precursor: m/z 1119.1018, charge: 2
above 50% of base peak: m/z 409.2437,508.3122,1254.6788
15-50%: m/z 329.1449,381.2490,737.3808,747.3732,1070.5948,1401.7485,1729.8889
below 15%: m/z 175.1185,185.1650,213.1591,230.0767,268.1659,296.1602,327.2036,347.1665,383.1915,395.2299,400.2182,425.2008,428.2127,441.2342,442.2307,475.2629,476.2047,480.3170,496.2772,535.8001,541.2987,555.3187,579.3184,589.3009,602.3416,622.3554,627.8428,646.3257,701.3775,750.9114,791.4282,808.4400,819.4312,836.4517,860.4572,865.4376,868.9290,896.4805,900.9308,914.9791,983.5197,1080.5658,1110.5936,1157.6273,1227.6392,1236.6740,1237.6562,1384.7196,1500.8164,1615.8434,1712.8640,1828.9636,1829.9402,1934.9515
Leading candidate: [Gln->pyro-Glu]-QAILVNDVFPSPLITGNKGDR (confidence 99%)
Monoisotopic mass: 2236.1852 Da; Intensity explained: 94%; Backbone bonds with an ion: 16 of 20; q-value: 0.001
Matched peaks:
- y1, 175.1185
- y3, 347.1665
- y4, 475.2629
- y5, 589.3009
- y6, 646.3257
- y7, 747.3732
- y8, 860.4572
- y10, 1070.5948
- y10²⁺, 535.8001
- y11, 1157.6273
- y11²⁺, 579.3184
- y12, 1254.6788
- y12²⁺, 627.8428
- y13, 1401.7485
- y13²⁺, 701.3775
- y14, 1500.8164
- y14²⁺, 750.9114
- y15, 1615.8434
- y16, 1729.8889
- y17, 1828.9636
- y17²⁺, 914.9791
- b3, 296.1602
- b4, 409.2437
- b5, 508.3122
- b6, 622.3554
- b7, 737.3808
- b8, 836.4517
- b9, 983.5197
- b10, 1080.5658
- y12-H2O, 1236.6740
- y12-NH3, 1237.6562
- y13-NH3, 1384.7196
- y16-NH3, 1712.8640
- b8-NH3, 819.4312
- a3, 268.1659
- a4, 381.2490
- a5, 480.3170
- parent-NH3²⁺, 1110.5936
- LV-CO internal, 185.1650
- LV internal, 213.1591
- ND internal, 230.0767
- LVN internal, 327.2036
- VND internal, 329.1449
- PSPL internal, 395.2299
- VNDV internal, 428.2127
- LVND internal, 442.2307
- y17 iso1, 1829.9402

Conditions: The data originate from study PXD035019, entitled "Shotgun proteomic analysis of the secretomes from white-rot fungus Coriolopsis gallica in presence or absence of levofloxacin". The sample was taken from Coriolopsis gallica. Experimental condition: strain: CLBE55 (BRFM 3473); material: culture supernatant (secretome); medium: M7 medium with 300 µM CuSO4. enzyme=trypsin. For these measurements the instrument was Q Exactive HF.